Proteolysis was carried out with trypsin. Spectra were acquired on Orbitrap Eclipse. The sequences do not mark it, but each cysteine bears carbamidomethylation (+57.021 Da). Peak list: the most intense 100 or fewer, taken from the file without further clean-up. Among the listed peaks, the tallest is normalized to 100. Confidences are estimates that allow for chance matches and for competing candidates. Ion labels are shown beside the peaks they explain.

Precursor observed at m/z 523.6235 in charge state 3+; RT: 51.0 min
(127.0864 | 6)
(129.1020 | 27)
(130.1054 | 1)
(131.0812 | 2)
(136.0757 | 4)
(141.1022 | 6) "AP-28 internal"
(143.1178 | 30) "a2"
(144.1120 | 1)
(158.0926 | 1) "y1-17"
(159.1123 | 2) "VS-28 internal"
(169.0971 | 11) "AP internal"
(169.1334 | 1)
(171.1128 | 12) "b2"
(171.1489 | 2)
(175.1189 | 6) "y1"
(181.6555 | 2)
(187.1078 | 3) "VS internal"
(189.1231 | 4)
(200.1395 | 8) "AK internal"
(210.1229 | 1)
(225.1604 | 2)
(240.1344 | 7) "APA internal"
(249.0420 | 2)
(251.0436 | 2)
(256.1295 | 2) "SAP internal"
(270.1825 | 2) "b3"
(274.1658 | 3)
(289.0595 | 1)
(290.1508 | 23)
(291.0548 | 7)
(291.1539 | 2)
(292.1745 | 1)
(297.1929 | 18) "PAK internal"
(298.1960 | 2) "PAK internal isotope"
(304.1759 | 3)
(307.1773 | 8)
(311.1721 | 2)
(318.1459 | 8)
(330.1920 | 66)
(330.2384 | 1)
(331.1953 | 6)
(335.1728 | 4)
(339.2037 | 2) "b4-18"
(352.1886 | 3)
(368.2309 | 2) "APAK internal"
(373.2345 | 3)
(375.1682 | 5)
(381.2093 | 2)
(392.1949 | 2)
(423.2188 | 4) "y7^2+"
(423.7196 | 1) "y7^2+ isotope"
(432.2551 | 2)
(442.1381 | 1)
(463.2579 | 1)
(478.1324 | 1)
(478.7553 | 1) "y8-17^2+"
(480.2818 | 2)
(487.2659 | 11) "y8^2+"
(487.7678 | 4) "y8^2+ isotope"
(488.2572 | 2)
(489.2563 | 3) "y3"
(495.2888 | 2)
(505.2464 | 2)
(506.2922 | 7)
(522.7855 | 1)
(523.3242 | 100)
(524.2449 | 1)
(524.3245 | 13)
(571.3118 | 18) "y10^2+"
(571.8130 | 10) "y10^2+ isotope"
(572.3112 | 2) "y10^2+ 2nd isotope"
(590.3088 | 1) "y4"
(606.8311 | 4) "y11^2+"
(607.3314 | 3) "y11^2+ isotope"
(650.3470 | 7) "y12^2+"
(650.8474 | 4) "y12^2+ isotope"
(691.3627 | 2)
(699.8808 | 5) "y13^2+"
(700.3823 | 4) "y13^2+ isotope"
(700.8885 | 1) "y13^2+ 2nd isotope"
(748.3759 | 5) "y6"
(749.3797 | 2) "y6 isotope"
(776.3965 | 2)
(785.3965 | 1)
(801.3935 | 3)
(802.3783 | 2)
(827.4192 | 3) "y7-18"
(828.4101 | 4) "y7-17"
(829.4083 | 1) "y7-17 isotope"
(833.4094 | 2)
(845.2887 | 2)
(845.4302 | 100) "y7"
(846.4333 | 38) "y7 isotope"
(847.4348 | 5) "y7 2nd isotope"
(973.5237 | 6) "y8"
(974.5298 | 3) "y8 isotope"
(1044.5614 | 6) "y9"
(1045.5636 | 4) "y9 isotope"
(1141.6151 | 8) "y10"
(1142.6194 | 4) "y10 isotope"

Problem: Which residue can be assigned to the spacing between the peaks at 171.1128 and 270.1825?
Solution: The gap is 99.0697, which matches valine (V), residue mass 99.0684.

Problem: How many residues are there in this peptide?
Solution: 15 residues long.

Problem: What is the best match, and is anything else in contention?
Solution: AVVSAPAKPGTTWQR
Confidence in the match: 99%

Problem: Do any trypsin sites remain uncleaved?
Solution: Missed cleavages: none.

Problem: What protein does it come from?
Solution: ATP-dependent Clp protease adapter protein ClpS (clpS, P9WPC1), residues 2 to 16.